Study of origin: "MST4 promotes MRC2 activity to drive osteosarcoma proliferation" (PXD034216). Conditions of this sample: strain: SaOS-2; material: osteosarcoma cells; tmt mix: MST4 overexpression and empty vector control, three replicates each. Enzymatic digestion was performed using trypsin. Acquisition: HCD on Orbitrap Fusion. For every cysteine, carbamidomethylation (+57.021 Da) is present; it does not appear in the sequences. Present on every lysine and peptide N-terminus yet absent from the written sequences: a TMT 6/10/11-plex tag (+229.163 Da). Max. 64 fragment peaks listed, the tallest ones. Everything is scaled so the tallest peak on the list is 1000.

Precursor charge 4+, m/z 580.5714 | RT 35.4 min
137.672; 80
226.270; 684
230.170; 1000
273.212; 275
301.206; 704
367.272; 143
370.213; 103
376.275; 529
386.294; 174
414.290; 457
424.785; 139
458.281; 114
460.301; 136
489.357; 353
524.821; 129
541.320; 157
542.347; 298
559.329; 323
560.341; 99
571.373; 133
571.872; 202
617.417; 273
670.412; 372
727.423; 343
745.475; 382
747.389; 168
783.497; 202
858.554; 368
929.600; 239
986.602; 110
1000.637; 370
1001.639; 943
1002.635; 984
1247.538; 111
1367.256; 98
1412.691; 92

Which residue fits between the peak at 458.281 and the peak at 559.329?
The residue mass of threonine (T) is 101.048, which matches the gap of 101.048.

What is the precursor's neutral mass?
2318.256 Da [(m/z − 1.00728) × 4].

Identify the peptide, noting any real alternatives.
DLTPAVTDNDEADKK
Certainty: high, 99%

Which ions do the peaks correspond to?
{"230.170": "tag ion", "367.272": "y2++", "376.275": "y1", "424.785": "y3++", "458.281": "b2", "460.301": "y4++", "524.821": "y5++", "541.320": "b3-H2O", "559.329": "b3", "727.423": "b5", "747.389": "y9++"}

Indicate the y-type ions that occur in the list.
y1, y2, y3, y4, y5 and y9.